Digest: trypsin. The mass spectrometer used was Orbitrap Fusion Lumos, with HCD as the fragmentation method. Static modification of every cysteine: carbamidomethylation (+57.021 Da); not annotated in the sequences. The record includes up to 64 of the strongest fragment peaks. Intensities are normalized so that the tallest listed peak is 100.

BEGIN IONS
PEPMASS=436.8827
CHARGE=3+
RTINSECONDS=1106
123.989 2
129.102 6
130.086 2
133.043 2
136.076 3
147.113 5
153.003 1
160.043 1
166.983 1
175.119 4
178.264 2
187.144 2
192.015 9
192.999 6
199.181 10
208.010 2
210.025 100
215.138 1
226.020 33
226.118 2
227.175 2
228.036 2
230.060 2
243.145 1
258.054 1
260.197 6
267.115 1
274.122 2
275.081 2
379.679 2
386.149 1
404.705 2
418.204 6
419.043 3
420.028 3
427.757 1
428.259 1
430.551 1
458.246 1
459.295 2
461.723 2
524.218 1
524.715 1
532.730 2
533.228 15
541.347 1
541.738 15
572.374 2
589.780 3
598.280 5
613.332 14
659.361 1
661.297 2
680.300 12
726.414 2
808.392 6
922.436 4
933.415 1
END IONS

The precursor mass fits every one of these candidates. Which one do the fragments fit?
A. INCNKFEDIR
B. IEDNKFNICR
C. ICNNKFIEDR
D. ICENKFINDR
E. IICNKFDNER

IICNKFDNER, choice E.

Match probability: 99%
Ion assignments: 133.04 is imm C(cam), 175.12 is y1, 199.18 is a2, 227.18 is b2, 267.12 is y4 2+, 404.71 is y6 2+, 418.20 is y3, 461.72 is y7 2+, 532.73 is y8-H2O 2+, 533.23 is y4, 541.74 is y8 2+, 598.28 is y9 2+, 680.30 is y5, 808.39 is y6, 922.44 is y7